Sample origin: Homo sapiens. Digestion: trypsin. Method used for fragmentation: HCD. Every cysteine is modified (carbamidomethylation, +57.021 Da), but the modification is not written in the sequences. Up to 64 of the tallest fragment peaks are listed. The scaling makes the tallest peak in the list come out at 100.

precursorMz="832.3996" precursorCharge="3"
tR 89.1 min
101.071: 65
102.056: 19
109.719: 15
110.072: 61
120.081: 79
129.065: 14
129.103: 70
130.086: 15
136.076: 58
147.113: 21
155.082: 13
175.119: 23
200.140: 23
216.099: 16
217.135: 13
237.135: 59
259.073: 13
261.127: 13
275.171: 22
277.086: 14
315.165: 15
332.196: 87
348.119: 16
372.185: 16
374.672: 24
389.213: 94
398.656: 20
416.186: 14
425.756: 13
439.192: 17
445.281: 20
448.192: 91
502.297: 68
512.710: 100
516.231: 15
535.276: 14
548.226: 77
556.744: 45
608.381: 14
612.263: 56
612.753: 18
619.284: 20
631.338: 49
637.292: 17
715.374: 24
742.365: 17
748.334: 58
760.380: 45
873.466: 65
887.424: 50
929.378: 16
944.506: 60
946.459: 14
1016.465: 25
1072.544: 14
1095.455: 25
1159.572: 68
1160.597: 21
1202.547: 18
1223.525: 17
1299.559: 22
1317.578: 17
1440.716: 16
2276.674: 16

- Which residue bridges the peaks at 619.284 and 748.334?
  Observed 129.050, residue mass 129.043, matched to glutamate (E).

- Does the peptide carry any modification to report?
  Reportable modification: yes; oxidation on M8.

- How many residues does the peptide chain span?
  It contains 23 residues.

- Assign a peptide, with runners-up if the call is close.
  VHSHSAEM(ox)EAQLSQALEELGGQK
Conf.: near certain, 99%

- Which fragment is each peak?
  101.071 Imm-Q, 102.056 Imm-E, 110.072 Imm-H, 129.103 y1-18, 130.086 y1-17, 147.113 y1, 216.099 int SQ, 237.135 b2, 259.073 int EM(ox)-18, 275.171 y2, 277.086 int EM(ox), 315.165 y3-17, 332.196 y3, 372.185 y4-17, 374.672 b7^2, 389.213 y4, 439.192 b8-18^2, 448.192 b8^2, 502.297 y5, 512.710 b9^2, 548.226 b10^2, 612.263 b11^2, 619.284 b6, 631.338 y6, 742.365 y7-18, 748.334 b7, 760.380 y7, 873.466 y8, 944.506 y9, 1072.544 y10, 1095.455 b10, 1223.525 b11

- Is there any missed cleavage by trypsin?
  None present.

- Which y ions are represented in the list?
  y1, y2, y3, y4, y5, y6, y7, y8, y9 and y10.